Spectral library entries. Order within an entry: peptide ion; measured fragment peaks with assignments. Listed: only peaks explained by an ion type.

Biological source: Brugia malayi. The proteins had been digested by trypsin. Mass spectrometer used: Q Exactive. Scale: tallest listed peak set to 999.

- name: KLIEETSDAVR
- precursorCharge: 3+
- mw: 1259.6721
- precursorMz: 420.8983
101.11 / 69 (a_1), 102.05 / 627 (Imm-E), 112.09 / 165 (Imm-R-NH3), 158.09 / 287 (y_1-NH3),
175.12 / 999 (y_1), 214.19 / 71 (a_2), 224.17 / 80 (b_2-H2O), 225.16 / 61 (b_2-NH3),
242.19 / 66 (b_2), 257.16 / 150 (y_2-NH3), 274.10 / 147 (SDA internal), 274.14 / 57 (y_5 2+),
274.19 / 260 (y_2), 304.11 / 55 (TSD internal), 327.27 / 73 (a_3), 328.20 / 64 (y_3-NH3),
337.26 / 139 (b_3-H2O), 338.24 / 65 (b_3-NH3), 345.22 / 906 (y_3), 355.27 / 163 (b_3),
372.18 / 60 (IEE internal), 392.21 / 57 (b_7-H2O 2+), 414.89 / 61 (parent-H2O 3+), 442.24 / 63 (y_4-H2O),
460.25 / 692 (y_4), 466.30 / 60 (b_4-H2O), 484.31 / 171 (b_4), 529.27 / 82 (y_5-H2O),
547.28 / 759 (y_5), 585.36 / 60 (a_5), 613.35 / 187 (b_5), 648.33 / 192 (y_6),
696.39 / 82 (b_6-H2O), 714.40 / 63 (b_6)
Estimated probability: 99%

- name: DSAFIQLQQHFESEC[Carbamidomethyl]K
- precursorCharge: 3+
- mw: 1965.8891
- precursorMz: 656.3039
101.07 / 237 (Imm-Q), 102.06 / 86 (Imm-E), 110.07 / 519 (Imm-H), 120.08 / 999 (Imm-F),
129.10 / 276 (y_1-H2O), 130.09 / 162 (y_1-NH3), 131.08 / 42 (SA-CO internal), 133.04 / 185 (Imm-C(cam)),
147.11 / 187 (y_1), 159.08 / 50 (SA internal), 175.07 / 274 (a_2), 185.06 / 737 (b_2-H2O),
191.12 / 160 (AF-CO internal), 203.07 / 252 (b_2), 214.15 / 71 (IQ-CO internal), 219.11 / 106 (AF internal),
233.16 / 150 (FI-CO internal), 242.15 / 250 (IQ internal), 256.09 / 607 (b_3-H2O), 257.14 / 69 (HF-CO internal),
261.16 / 37 (FI internal), 274.10 / 308 (b_3), 285.13 / 82 (HF internal), 289.13 / 39 (y_2-H2O),
290.12 / 41 (y_2-NH3), 307.14 / 299 (y_2), 370.21 / 41 (QLQ internal), 389.22 / 59 (FIQ internal),
418.17 / 35 (y_3-H2O), 421.17 / 174 (b_4), 516.25 / 43 (b_5-H2O), 523.22 / 99 (y_4),
534.25 / 38 (b_5), 588.24 / 59 (y_9-NH3 2+), 596.75 / 51 (y_9 2+), 652.26 / 113 (y_5),
653.30 / 227 (y_10 2+), 708.32 / 112 (y_11-H2O 2+), 708.81 / 260 (y_11-NH3 2+), 717.32 / 250 (y_11 2+),
773.87 / 538 (y_12 2+), 799.32 / 122 (y_6), 847.40 / 321 (y_13 2+), 882.92 / 143 (y_14 2+),
936.39 / 89 (y_7), 1064.44 / 50 (y_8), 1175.47 / 36 (y_9-NH3), 1192.50 / 45 (y_9),
1305.59 / 47 (y_10)
Estimated probability: 99%

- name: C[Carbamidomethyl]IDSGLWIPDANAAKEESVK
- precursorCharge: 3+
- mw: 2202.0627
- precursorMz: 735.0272
102.06 / 74 (Imm-E), 129.10 / 217 (y_1-H2O), 130.09 / 61 (y_1-NH3), 133.04 / 239 (a_1),
147.11 / 119 (y_1), 158.09 / 33 (AN-CO internal), 159.09 / 528 (Imm-W), 185.09 / 48 (PD-CO internal),
186.09 / 46 (AN internal), 201.12 / 40 (ID-CO internal), 213.09 / 170 (PD internal), 229.12 / 49 (ID internal),
240.13 / 60 (KE-H2O internal), 242.08 / 113 (DSG-H2O internal), 246.13 / 999 (a_2), 257.12 / 29 (ANA internal),
258.14 / 60 (KE internal), 260.09 / 82 (DSG internal), 272.18 / 104 (LW-CO internal), 274.12 / 199 (b_2),
284.12 / 102 (PDA internal), 300.17 / 69 (LW internal), 333.21 / 55 (y_3), 357.19 / 34 (GLW internal),
373.17 / 118 (IDSG internal), 389.15 / 126 (b_3), 398.17 / 93 (PDAN internal), 462.25 / 40 (y_4),
469.20 / 57 (PDANA internal), 512.25 / 30 (WIPD internal), 515.19 / 32 (b_5-H2O), 533.20 / 62 (b_5),
540.24 / 47 (PDANAA internal), 591.30 / 54 (y_5), 620.81 / 37 (y_12-H2O 2+), 629.82 / 420 (y_12 2+),
646.29 / 39 (b_6), 686.36 / 135 (y_13 2+), 719.39 / 54 (y_6), 729.02 / 69 (parent-H2O 3+),
729.36 / 103 (parent-NH3 3+), 779.40 / 223 (y_14 2+), 790.43 / 56 (y_7), 832.36 / 55 (b_7),
861.46 / 33 (y_8), 864.45 / 65 (y_16 2+), 907.96 / 64 (y_17 2+), 945.45 / 29 (b_8),
965.48 / 349 (y_18 2+), 1046.54 / 81 (y_10), 1161.58 / 37 (y_11), 1240.62 / 45 (y_12-H2O),
1258.63 / 402 (y_12)
Estimated probability: 99%

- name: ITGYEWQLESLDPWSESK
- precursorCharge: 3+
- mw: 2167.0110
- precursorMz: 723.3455
101.07 / 262 (Imm-Q), 102.06 / 612 (Imm-E), 129.10 / 587 (y_1-H2O), 130.09 / 185 (y_1-NH3),
136.08 / 855 (Imm-Y), 147.11 / 256 (y_1), 159.09 / 772 (Imm-W), 173.13 / 282 (SL-CO internal),
183.11 / 77 (SL-H2O internal), 185.09 / 93 (DP-CO internal), 187.14 / 374 (a_2), 193.10 / 279 (GY-CO internal),
197.13 / 191 (b_2-H2O), 199.07 / 103 (ES-H2O internal), 201.12 / 277 (SL internal), 213.09 / 76 (DP internal),
215.14 / 424 (b_2), 216.13 / 115 (y_2-H2O), 217.08 / 189 (ES internal), 221.09 / 121 (GY internal),
229.12 / 180 (LD internal), 234.14 / 451 (y_2), 242.15 / 89 (QL internal), 243.13 / 252 (LE internal),
254.15 / 85 (b_3-H2O), 256.14 / 244 (PW-CO internal), 284.14 / 244 (PW internal), 293.11 / 96 (YE internal),
312.15 / 116 (LES-H2O internal), 315.14 / 164 (WQ internal), 322.14 / 123 (TGY internal), 330.16 / 97 (LES internal),
345.18 / 150 (y_3-H2O), 350.13 / 157 (GYE internal), 363.19 / 129 (y_3), 367.18 / 379 (y_6 2+),
371.17 / 102 (PWS internal), 424.69 / 123 (y_7 2+), 450.22 / 394 (y_4), 451.18 / 85 (TGYE internal),
500.21 / 84 (PWSE internal), 564.27 / 113 (b_5), 715.34 / 82 (y_6-H2O), 732.33 / 97 (b_6-H2O),
733.35 / 999 (y_6), 750.34 / 111 (b_6), 848.37 / 476 (y_7), 878.40 / 268 (b_7),
961.47 / 121 (y_8), 1048.49 / 186 (y_9), 1177.53 / 179 (y_10), 1290.61 / 92 (y_11),
1291.62 / 108 (y_11 isotope)
Estimated probability: 99%